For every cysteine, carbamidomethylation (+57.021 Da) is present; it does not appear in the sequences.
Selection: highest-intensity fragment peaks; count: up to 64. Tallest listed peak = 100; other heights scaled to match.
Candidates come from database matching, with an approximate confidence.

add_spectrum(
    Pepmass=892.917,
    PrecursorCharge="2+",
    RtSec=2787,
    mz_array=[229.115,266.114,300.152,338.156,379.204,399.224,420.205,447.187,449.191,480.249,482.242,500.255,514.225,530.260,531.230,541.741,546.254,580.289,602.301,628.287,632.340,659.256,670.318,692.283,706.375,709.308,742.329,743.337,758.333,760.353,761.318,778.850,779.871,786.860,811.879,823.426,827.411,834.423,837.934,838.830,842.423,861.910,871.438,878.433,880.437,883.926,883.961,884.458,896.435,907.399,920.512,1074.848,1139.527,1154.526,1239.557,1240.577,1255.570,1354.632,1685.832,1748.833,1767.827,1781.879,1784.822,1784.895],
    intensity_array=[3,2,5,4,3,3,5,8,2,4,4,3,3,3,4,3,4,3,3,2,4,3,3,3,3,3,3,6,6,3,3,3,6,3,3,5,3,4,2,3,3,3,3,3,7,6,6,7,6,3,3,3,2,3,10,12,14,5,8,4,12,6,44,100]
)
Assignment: VEAM[+15.9949]VTEEGTEITMTK
Posterior probability: 65%
Alternatives: VEAMVTEEGTEITM[+15.9949]TK, probability 30%
Positional isomers that this scan does not fully resolve.
Measured neutral mass: 1783.819 Da
Peaks accounted for (top candidate): precursor (1784.822) | y11 (1239.557) | b4 (447.187) | y8 (880.437) | y13++ (743.337) | precursor-H2O++ (883.926) | b7-H2O (758.333) | b3 (300.152) | y7 (823.426) | b5 (546.254) | y4 (480.249) | y3 (379.204) | y14++ (778.850) | b2 (229.115)

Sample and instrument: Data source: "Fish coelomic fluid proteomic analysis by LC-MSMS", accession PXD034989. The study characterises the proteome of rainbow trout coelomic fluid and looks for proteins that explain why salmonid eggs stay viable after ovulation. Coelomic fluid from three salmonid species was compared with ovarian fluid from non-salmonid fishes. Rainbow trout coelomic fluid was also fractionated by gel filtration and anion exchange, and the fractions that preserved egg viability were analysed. The enzyme used for digestion was trypsin. The data come from timsTOF Pro.